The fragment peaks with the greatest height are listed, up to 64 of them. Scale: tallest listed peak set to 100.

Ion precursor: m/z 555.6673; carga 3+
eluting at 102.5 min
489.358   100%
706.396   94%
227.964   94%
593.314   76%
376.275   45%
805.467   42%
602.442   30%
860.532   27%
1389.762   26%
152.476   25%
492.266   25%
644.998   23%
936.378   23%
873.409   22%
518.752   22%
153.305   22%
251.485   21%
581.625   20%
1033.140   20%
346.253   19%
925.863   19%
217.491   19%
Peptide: (+229.16)-FDTLVEEIIK(+229.16)
Estimated probability: 99%
Other possibilities: n/a
Formula: C72[13C]8H131N13[15N]2O22; Error: -0.1 ppm; Intensity explained: 54%; Backbone bonds with an ion: 7 of 9; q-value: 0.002; Protein's organism: Drosophila melanogaster; Precursor neutral mass: 1663.980 Da; Residues the ladder does not order: F1-D2
Matched peaks: {"376.275": "y1", "489.358": "y2", "492.266": "b2", "593.314": "b3", "602.442": "y3", "706.396": "b4", "805.467": "b5", "860.532": "y5"}

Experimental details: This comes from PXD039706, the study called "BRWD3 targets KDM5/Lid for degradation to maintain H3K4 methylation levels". The sample was prepared from Drosophila melanogaster. Recorded for this sample: material: embryos; time: 18-24 h after egg laying; extract: anti-HA immunoprecipitation; mixed conditions: BRWD3-HA IP and Oregon-R control IP, 3 replicates each. Proteins were proteolysed with trypsin. Spectra were recorded on Orbitrap Fusion using HCD fragmentation.